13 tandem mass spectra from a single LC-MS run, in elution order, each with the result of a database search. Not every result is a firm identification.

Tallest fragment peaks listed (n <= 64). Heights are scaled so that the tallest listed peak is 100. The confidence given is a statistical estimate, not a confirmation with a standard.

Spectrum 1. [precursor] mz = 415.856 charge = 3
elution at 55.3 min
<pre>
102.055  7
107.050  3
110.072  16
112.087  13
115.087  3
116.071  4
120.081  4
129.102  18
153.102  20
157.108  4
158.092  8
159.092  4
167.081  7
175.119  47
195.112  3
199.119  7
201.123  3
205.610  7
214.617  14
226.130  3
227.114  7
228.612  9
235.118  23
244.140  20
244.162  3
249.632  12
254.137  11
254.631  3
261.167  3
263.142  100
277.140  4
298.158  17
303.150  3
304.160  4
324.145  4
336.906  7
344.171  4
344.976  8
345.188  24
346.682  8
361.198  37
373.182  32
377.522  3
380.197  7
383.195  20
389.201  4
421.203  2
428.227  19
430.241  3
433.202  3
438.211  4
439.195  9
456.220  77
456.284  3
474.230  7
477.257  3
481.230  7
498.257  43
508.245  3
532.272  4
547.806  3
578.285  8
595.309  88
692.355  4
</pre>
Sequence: RSET[+79.9663]PPHWR
ID confidence: 0.99
From protein: Peptidyl-prolyl cis-trans isomerase G (PPIG, Q13427)
Matched peaks: 102.06 imm. E, 110.07 imm. H, 112.09 imm. R-NH3, 157.11 y1-H2O, 158.09 y1-NH3, 159.09 imm. W, 175.12 y1, 195.11 int PP, 226.13 b2-H2O, 227.11 b2-NH3, 228.61 b4-H3PO4++, 235.12 int PH, 244.14 b2, 249.63 y3++, 277.14 b5-H3PO4++, 298.16 y4++, 324.15 int HW, 344.17 y2-NH3, 345.19 a3, 346.68 y5++, 361.20 y2, 373.18 b3, 383.20 precursor-H3PO4+++, 456.22 b4-H3PO4, 481.23 y3-NH3, 498.26 y3, 578.29 y4-NH3, 595.31 y4, 692.36 y5

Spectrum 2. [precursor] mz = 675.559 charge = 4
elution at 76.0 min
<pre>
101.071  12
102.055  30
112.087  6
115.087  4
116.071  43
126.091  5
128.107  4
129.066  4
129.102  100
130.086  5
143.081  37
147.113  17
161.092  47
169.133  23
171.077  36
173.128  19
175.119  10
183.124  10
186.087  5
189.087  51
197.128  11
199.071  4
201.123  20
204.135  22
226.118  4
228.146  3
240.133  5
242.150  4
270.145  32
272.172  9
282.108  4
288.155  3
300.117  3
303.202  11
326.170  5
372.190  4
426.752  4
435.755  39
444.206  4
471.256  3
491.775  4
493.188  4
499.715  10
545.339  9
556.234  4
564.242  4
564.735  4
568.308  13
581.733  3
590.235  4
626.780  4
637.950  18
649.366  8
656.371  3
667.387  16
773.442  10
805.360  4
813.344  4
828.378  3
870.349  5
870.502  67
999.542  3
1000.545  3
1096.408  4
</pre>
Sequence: STVTGERQSGDGQES[+79.9663]TEPVENKVGK
ID confidence: 0.45
Alternatives: STVTGERQS[+79.9663]GDGQESTEPVENKVGK (confidence 0.25); STVTGERQSGDGQEST[+79.9663]EPVENKVGK (confidence 0.10); STVT[+79.9663]GERQSGDGQESTEPVENKVGK (confidence 0.10)
Too few site-determining ions to place the modification firmly.
From protein: Protein CASC3 (CASC3, O15234)
Matched peaks (top candidate): 101.07 imm. Q, 102.06 imm. E, 112.09 imm. R-NH3, 129.10 y1-H2O, 130.09 y1-NH3, 147.11 y1, 161.09 a2, 169.13 int PV-CO, 171.08 b2-H2O, 173.13 int TV-CO, 186.09 int GQ, 189.09 b2, 197.13 int PV, 201.12 int TV, 204.14 y2, 270.15 b3-H2O, 288.16 b3, 303.20 y3, 326.17 int EPV, 426.75 y8-H2O++, 435.76 y8++, 471.26 int VENK, 545.34 y5, 568.31 int PVENK, 656.37 y6-H2O, 870.50 y8, 999.54 y9, 1000.55 y9 isotope

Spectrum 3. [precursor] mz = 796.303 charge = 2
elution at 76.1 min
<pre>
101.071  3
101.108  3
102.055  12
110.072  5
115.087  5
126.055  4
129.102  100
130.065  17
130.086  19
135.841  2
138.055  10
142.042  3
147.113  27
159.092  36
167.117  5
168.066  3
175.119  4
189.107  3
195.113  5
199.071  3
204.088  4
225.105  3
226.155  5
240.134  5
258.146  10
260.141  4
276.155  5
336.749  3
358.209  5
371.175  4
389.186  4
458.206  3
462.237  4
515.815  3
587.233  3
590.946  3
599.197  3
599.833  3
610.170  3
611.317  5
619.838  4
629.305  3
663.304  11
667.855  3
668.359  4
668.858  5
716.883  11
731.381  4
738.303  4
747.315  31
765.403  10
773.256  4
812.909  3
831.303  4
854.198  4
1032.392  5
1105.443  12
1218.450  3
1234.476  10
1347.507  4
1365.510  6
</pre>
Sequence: KMES[+79.9663]EEDSNWEK
ID confidence: 0.90
Alternatives: KMESEEDS[+79.9663]NWEK (confidence 0.05)
Too few site-determining ions to place the modification firmly.
From protein: Golgi phosphoprotein 3-like (GOLPH3L, Q9H4A5)
Matched peaks (top candidate): 101.11 a1, 102.06 imm. E, 129.10 y1-H2O, 130.09 y1-NH3, 147.11 y1, 159.09 imm. W, 258.15 y2-H2O, 260.14 b2, 276.16 y2, 371.18 b3-H2O, 389.19 b3, 458.21 b4-H3PO4, 462.24 y3, 663.30 y5, 747.32 precursor-H3PO4++, 831.30 b7-H3PO4, 1032.39 b9-H3PO4, 1105.44 y9-H3PO4, 1218.45 b10-H3PO4, 1234.48 y10-H3PO4, 1347.51 b11-H3PO4, 1365.51 y11-H3PO4

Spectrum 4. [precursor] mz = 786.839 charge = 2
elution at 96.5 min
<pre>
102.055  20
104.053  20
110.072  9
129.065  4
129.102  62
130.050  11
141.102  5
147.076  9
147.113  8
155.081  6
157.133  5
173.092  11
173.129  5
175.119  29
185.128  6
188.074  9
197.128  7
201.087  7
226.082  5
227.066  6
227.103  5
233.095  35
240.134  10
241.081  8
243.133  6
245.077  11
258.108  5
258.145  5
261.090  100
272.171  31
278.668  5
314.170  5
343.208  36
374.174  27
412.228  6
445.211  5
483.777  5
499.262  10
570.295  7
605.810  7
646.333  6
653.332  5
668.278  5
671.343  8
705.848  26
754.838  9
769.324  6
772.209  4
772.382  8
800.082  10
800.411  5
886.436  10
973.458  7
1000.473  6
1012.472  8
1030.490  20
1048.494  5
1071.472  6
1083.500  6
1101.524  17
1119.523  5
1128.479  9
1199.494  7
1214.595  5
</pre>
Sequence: MELAGSNTTASS[+79.9663]PAR
ID confidence: 0.98
From protein: Bromodomain adjacent to zinc finger domain protein 2A (BAZ2A, Q9UIF9)
Matched peaks: 102.06 imm. E, 104.05 imm. M, 129.07 int AG, 155.08 int TA-H2O, 157.13 int LA-CO, 173.09 int TA, 175.12 y1, 185.13 int LA, 233.10 a2, 243.13 int EL, 261.09 b2, 314.17 int ELA, 343.21 y3, 374.17 b3, 412.23 y4-H3PO4, 445.21 b4, 499.26 y5-H3PO4, 570.30 y6-H3PO4, 668.28 y6, 671.34 y7-H3PO4, 769.32 y7, 886.44 y9-H3PO4, 1030.49 y11-H3PO4, 1101.52 y12-H3PO4, 1199.49 y12

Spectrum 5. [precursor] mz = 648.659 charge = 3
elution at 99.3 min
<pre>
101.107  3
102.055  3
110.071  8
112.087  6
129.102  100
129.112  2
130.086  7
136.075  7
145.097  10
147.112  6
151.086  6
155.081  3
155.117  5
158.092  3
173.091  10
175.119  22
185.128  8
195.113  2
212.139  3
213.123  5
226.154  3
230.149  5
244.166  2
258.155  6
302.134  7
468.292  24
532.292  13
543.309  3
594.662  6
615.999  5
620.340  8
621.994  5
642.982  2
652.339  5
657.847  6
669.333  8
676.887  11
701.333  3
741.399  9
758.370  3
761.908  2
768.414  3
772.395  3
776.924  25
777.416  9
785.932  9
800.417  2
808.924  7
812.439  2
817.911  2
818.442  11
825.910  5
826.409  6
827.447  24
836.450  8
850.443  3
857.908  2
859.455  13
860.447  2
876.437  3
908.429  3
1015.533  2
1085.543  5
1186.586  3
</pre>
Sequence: KTAEISSTALRSS[+79.9663]PIM[+15.9949]R
ID confidence: 0.60
Alternatives: KTAEISSTALRS[+79.9663]SPIM[+15.9949]R (confidence 0.10); KTAEISS[+79.9663]TALRSSPIM[+15.9949]R (confidence 0.10); KTAEIS[+79.9663]STALRSSPIM[+15.9949]R (confidence 0.05); none of these (confidence 0.15)
Too few site-determining ions to place the modification firmly.
From protein: Inositol hexakisphosphate and diphosphoinositol-pentakisphosphate kinase 2 (PPIP5K2, O43314)
Matched peaks (top candidate): 101.11 a1, 102.06 imm. E, 112.09 imm. R-NH3, 129.11 imm. R, 158.09 y1-NH3, 175.12 y1, 212.14 b2-H2O, 213.12 b2-NH3, 230.15 b2, 258.16 y2-CH4SO, 302.13 int TAE, 468.29 y4-CH4SO, 532.29 y4, 543.31 b5, 616.00 precursor-H3PO4+++, 642.98 precursor-NH3+++, 652.34 y12-H3PO4++, 657.85 b13-H3PO4++, 669.33 y12-CH4SO++, 701.33 y12++, 800.42 b8-H2O, 808.92 y15-H3PO4++, 825.91 y15-CH4SO++, 826.41 y15-CH4SO++ isotope, 836.45 b16-H3PO4++, 857.91 y15++, 859.46 y16-H3PO4++, 876.44 b16-H2O++, 908.43 y16++

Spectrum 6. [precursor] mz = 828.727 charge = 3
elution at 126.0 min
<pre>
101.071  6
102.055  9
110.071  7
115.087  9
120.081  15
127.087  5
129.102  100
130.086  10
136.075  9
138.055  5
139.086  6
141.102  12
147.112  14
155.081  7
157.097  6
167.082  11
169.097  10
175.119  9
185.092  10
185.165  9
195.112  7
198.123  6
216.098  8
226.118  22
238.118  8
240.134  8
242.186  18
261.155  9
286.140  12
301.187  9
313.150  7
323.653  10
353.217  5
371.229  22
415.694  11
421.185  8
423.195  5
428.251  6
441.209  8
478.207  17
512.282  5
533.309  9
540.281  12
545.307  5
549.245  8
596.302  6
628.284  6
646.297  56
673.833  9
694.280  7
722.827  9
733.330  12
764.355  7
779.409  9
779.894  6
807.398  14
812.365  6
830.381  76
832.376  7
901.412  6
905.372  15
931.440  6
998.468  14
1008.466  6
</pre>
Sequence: LKEPGPPLASSQGGS[+79.9663]PAPSPAGC[+57.0215]GGK
ID confidence: 0.75
Alternatives: LKEPGPPLASS[+79.9663]QGGSPAPSPAGC[+57.0215]GGK (confidence 0.10); LKEPGPPLAS[+79.9663]SQGGSPAPSPAGC[+57.0215]GGK (confidence 0.10)
Too few site-determining ions to place the modification firmly.
From protein: Male-specific lethal 1 homolog (MSL1, Q68DK7)
Matched peaks (top candidate): 101.07 imm. Q, 102.06 imm. E, 129.10 y1-H2O, 130.09 y1-NH3, 147.11 y1, 226.12 int PAG, 242.19 b2, 261.16 y3, 313.15 int SPAG, 323.65 y7++, 353.22 b3-H2O, 371.23 b3, 415.69 y9++, 421.19 y4, 478.21 y5, 533.31 int PGPPLA, 549.25 y6, 646.30 y7, 733.33 y8, 812.37 y9-H2O, 830.38 y9, 901.41 y10, 931.44 y21-H3PO4++, 998.47 y11

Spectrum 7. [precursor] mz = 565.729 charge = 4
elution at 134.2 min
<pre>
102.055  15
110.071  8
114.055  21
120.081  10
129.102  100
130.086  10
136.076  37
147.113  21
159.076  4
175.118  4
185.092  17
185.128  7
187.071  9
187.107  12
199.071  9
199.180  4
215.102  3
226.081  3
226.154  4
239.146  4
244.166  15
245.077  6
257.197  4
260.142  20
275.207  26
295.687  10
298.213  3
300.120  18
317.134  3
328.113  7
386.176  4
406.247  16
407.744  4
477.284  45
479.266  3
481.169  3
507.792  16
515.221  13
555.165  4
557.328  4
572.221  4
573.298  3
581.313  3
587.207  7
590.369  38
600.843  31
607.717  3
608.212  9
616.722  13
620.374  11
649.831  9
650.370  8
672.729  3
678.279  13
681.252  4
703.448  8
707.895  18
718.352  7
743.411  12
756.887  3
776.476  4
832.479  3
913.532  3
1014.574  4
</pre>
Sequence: NDREYDS[+79.9663]GDT[+79.9663]DEIIAMKK
ID confidence: 0.90
Alternatives: NDREY[+79.9663]DSGDT[+79.9663]DEIIAMKK (confidence 0.05)
Too few site-determining ions to place the modification firmly.
From protein: Nucleolar protein 8 (NOL8, Q76FK4)
Matched peaks (top candidate): 102.06 imm. E, 129.10 y1-H2O, 130.09 y1-NH3, 136.08 imm. Y, 147.11 y1, 239.15 y4++, 257.20 y2-H2O, 275.21 y2, 295.69 y5++, 298.21 int IIA, 386.18 b3, 406.25 y3, 407.74 y7-H2O++, 477.28 y4, 515.22 b4, 573.30 y10-H3PO4++, 590.37 y5, 678.28 b5, 703.45 y6

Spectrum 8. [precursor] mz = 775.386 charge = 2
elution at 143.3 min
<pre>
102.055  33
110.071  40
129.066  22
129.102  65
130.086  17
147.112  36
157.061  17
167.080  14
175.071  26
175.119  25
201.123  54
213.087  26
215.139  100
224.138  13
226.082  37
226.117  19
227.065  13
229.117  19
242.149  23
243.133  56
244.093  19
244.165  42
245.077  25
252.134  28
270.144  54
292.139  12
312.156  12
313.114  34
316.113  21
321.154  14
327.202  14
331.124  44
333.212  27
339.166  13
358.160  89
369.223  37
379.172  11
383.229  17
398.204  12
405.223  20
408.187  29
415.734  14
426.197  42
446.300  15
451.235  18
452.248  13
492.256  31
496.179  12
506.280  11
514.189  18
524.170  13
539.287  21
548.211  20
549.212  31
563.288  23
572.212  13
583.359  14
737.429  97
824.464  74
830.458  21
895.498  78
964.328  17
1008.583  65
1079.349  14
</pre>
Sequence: SSS[+79.9663]SLLASPGHISVK
ID confidence: 0.70
Alternatives: SSSS[+79.9663]LLASPGHISVK (confidence 0.15); SS[+79.9663]SSLLASPGHISVK (confidence 0.05)
Too few site-determining ions to place the modification firmly.
From protein: Extended synaptotagmin-2 (ESYT2, A0FGR8)
Matched peaks (top candidate): 110.07 imm. H, 129.10 y1-H2O, 130.09 y1-NH3, 147.11 y1, 157.06 b2-H2O, 175.07 b2, 244.09 b3-H3PO4, 292.14 int PGH, 331.12 b4-H3PO4, 333.21 y3, 369.22 y7++, 379.17 int SPGH, 405.22 int PGHI, 446.30 y4, 492.26 int PGHIS, 524.17 b5-H2O, 583.36 y5, 737.43 y7, 824.46 y8, 895.50 y9, 1008.58 y10

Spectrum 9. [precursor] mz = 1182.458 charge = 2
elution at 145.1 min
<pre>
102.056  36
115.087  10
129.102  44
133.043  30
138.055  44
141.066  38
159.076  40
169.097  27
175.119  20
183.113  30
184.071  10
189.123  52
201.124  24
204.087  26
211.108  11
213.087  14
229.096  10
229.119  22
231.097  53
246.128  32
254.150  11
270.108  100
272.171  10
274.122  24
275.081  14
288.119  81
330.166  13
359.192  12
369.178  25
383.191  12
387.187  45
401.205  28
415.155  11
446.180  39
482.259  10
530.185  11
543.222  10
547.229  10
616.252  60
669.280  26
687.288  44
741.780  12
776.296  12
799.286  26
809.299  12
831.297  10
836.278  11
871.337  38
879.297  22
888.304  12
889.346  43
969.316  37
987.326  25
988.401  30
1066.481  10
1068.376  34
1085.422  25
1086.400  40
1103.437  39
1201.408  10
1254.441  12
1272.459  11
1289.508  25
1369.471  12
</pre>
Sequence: EC[+57.0215]RTS[+79.9663]ASDVDADNNC[+57.0215]LGTEVA
ID confidence: 0.85
Alternatives: EC[+57.0215]RT[+79.9663]SASDVDADNNC[+57.0215]LGTEVA (confidence 0.10); EC[+57.0215]RTSAS[+79.9663]DVDADNNC[+57.0215]LGTEVA (confidence 0.05)
Too few site-determining ions to place the modification firmly.
From protein: Semaphorin-4A (SEMA4A, Q9H3S1)
Matched peaks (top candidate): 102.06 a1, 133.04 imm. C(cam), 189.12 y2, 270.11 int GTE-H2O, 288.12 int GTE, 330.17 int TEV, 387.19 int GTEV, 401.21 y4-H2O, 415.16 int ADNN, 446.18 b3, 547.23 b4, 616.25 b5-H3PO4, 687.29 b6-H3PO4, 799.29 b14-H2O++, 879.30 b15-H2O++, 888.30 b15++, 889.35 b8-H3PO4, 969.32 b8-H2O, 987.33 b8, 1068.38 b9-H2O, 1086.40 b9, 1103.44 b10-H3PO4, 1201.41 b10, 1254.44 b11-H2O, 1272.46 b11, 1289.51 b12-H3PO4, 1369.47 b12-H2O

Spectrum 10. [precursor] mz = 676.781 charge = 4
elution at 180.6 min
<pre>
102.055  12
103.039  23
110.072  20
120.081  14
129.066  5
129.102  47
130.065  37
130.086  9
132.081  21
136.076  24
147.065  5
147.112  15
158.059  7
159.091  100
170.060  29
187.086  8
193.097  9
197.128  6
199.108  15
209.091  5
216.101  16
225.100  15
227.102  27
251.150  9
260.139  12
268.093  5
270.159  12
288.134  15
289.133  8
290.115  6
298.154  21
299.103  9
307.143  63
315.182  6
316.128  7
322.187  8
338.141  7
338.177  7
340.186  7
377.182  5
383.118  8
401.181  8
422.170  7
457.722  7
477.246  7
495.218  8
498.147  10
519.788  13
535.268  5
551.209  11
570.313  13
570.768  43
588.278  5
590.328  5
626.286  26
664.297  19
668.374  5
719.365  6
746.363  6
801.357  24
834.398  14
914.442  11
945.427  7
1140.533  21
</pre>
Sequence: WKGYTS[+79.9663]DDDTWEPEIHLEDC[+57.0215]K
ID confidence: 0.40
Alternatives: WKGYTSDDDT[+79.9663]WEPEIHLEDC[+57.0215]K (confidence 0.35); WKGYT[+79.9663]SDDDTWEPEIHLEDC[+57.0215]K (confidence 0.20)
Too few site-determining ions to place the modification firmly.
From protein: M-phase phosphoprotein 8 (MPHOSPH8, Q99549)
Matched peaks (top candidate): 102.06 imm. E, 110.07 imm. H, 129.10 y1-H2O, 130.09 y1-NH3, 136.08 imm. Y, 147.11 y1, 159.09 imm. W, 199.11 int EP-CO, 209.09 int EP-H2O, 227.10 int EP, 251.15 int IH, 260.14 int TW-CO, 288.13 int TW, 289.13 y2-H2O, 290.12 y2-NH3, 298.15 b2-NH3, 307.14 y2, 315.18 b2, 316.13 int WE, 340.19 int PEI, 401.18 y6++, 422.17 y3, 457.72 y7++, 477.25 int PEIH, 495.22 int HLED, 535.27 b4, 551.21 y4, 570.77 y9++, 590.33 int PEIHL, 626.29 y10-H2O++, 664.30 y5, 801.36 y6, 914.44 y7, 1140.53 y9

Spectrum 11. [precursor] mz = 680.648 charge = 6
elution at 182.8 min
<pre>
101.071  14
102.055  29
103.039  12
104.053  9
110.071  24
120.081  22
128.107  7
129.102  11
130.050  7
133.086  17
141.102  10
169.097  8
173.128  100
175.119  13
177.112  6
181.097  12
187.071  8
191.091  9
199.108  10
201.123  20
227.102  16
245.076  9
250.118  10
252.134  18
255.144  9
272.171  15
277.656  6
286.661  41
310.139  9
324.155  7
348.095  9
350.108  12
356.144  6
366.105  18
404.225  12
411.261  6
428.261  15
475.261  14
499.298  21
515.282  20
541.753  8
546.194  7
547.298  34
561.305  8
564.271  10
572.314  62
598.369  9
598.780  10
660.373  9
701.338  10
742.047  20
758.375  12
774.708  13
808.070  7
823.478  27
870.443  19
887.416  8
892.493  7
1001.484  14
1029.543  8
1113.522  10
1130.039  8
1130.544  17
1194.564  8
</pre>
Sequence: RYVQPPEMIGPMRPEQFSDEVEPAT[+79.9663]PEEGEPATQR picked at isotope +1
ID confidence: 0.90
Matched peaks: 101.07 imm. Q, 102.06 imm. E, 104.05 imm. M, 120.08 imm. F, 175.12 y1, 277.66 y5-H2O++, 286.66 y5++, 324.16 int PPE, 350.11 int PAT[+79.9663], 356.14 int PEE, 404.23 y3, 475.26 y4, 547.30 b4, 572.31 y5, 598.78 y11-H3PO4++, 758.38 y7, 870.44 b7, 887.42 y8, 1001.48 b8, 1113.52 y10, 1130.04 b19++, 1130.54 b19++ isotope, 1194.56 b20++

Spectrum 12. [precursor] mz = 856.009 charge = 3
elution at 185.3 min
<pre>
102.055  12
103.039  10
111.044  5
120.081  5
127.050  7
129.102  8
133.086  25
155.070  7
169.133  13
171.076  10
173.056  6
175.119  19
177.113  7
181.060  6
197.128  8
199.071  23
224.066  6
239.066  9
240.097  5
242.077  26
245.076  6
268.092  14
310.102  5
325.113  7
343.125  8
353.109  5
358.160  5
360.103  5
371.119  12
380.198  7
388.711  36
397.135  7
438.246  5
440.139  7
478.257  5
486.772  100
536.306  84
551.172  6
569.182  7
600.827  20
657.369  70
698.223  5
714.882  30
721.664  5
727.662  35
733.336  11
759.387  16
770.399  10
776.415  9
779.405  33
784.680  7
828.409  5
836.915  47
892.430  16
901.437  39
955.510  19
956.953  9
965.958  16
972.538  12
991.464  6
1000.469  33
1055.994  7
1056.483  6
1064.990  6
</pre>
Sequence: GDS[+79.9663]ES[+79.9663]EEDEDLEVPVPSRFNR
ID confidence: 0.99
From protein: cAMP-dependent protein kinase type II-alpha regulatory subunit (PRKAR2A, P13861)
Matched peaks: 102.06 imm. E, 120.08 imm. F, 169.13 int VP-CO, 173.06 b2, 175.12 y1, 197.13 int VP, 242.08 b3-H3PO4, 245.08 int ED, 358.16 int EDL, 360.10 int DED, 371.12 b4-H3PO4, 380.20 y6-NH3++, 388.71 y6++, 438.25 y7++, 478.26 y8-NH3++, 486.77 y8++, 536.31 y9++, 600.83 y10++, 657.37 y11++, 714.88 y12++, 759.39 y6-NH3, 770.40 y13-H2O++, 776.42 y6, 779.41 y13++, 828.41 y14-NH3++, 836.92 y14++, 892.43 y15-H2O++, 901.44 y15++, 955.51 y8-NH3, 956.95 y16-H2O++, 965.96 y16++, 972.54 y8, 1000.47 y17-H3PO4++, 1064.99 y18-H3PO4++

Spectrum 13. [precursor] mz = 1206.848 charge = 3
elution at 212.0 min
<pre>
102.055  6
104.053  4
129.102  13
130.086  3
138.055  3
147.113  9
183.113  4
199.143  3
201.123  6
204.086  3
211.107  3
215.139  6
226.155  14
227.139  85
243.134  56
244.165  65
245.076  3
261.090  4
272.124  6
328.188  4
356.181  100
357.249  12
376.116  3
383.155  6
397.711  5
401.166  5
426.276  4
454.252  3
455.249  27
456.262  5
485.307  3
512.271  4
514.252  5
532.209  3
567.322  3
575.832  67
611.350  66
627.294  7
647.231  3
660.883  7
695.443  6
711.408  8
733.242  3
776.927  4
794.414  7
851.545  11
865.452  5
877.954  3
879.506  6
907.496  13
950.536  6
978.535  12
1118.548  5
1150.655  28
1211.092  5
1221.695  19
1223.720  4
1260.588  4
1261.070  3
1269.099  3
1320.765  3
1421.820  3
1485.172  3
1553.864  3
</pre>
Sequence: [+42.0106]-ALEVGDMEDGQLS[+79.9663]DS[+79.9663]DSDMTVAPSDRPLQLPK
ID confidence: 0.75
Alternatives: [+42.0106]-ALEVGDMEDGQLS[+79.9663]DSDS[+79.9663]DMTVAPSDRPLQLPK (confidence 0.10); [+42.0106]-ALEVGDMEDGQLSDS[+79.9663]DS[+79.9663]DMTVAPSDRPLQLPK (confidence 0.10)
Too few site-determining ions to place the modification firmly.
From protein: Phosphorylated adapter RNA export protein (PHAX, Q9H814)
Matched peaks (top candidate): 102.06 imm. E, 104.05 imm. M, 129.10 y1-H2O, 130.09 y1-NH3, 147.11 y1, 183.11 int TV-H2O, 199.14 a2, 201.12 int TV, 215.14 int LE-CO, 226.16 y2-H2O, 227.14 b2, 243.13 int LE, 244.17 y2, 245.08 int ED, 261.09 int ME, 272.12 int VGD, 328.19 a3, 356.18 b3, 357.25 y3, 376.12 int DME, 401.17 int EVGD, 426.28 y7++, 455.25 b4, 485.31 y4, 512.27 b5, 567.32 y10-NH3++, 575.83 y10++, 611.35 y11++, 627.29 b6, 660.88 y12++, 695.44 y6, 711.41 y13++, 776.93 y14++, 851.55 y7, 877.95 y16++, 1150.66 y10, 1221.70 y11, 1320.77 y12, 1421.82 y13

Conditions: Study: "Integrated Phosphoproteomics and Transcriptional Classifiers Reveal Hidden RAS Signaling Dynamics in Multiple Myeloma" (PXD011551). This sample is of Homo sapiens origin. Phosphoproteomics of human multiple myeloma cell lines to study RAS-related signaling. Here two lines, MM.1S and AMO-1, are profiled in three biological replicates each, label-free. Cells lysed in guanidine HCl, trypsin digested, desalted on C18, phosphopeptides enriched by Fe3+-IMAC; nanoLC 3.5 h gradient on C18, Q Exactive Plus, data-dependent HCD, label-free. Conditions of this sample: health: multiple myeloma; strain: AMO-1; extract: phosphopeptide enrichment (Fe3+-IMAC). The digesting enzyme was trypsin. These are HCD spectra acquired on Q Exactive Plus.